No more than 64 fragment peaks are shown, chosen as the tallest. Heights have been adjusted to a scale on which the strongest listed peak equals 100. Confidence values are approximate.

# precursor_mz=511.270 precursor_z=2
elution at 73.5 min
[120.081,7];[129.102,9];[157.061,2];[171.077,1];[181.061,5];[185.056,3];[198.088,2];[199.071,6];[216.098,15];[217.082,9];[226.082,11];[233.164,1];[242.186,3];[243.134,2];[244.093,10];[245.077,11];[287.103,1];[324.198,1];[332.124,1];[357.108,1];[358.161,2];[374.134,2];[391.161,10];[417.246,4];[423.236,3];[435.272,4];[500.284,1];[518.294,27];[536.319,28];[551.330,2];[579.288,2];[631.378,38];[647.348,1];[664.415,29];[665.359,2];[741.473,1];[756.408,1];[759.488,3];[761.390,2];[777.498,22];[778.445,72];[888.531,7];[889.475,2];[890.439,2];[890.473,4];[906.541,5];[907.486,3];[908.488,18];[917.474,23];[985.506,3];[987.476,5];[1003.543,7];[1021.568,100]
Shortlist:
#1 NEFLTREL [very strong]
PTMs: none
Bond coverage: 7 of 7
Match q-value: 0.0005
Protein's organism: Homo sapiens
Ion assignments:
120.08  Imm-F
216.10  a2
226.08  b2-18
243.13  y2-18
244.09  b2
374.13  b3-17
391.16  b3
417.25  y3
500.28  y4-18
518.29  y4
631.38  y5
761.39  b6
778.45  y6
889.48  y7-18
890.44  b7
907.49  y7
Probably mixed in: DELKTFRL (2+, m/z 511.29): b2 245.08, b3 358.16, y3 435.27, y4 536.32, y5 664.42, y6 777.50, b7 890.47, y7 906.54

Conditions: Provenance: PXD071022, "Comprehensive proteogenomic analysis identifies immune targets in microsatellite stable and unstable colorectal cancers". Source species: Homo sapiens. Sample conditions: material: primary tumor tissue (large intestine); clinical group: colorectal adenocarcinoma; extract: HLA class I peptides (W6/32 immunoprecipitation). Which protease was used? None; the peptides were measured undigested. Instrument = Orbitrap Ascend.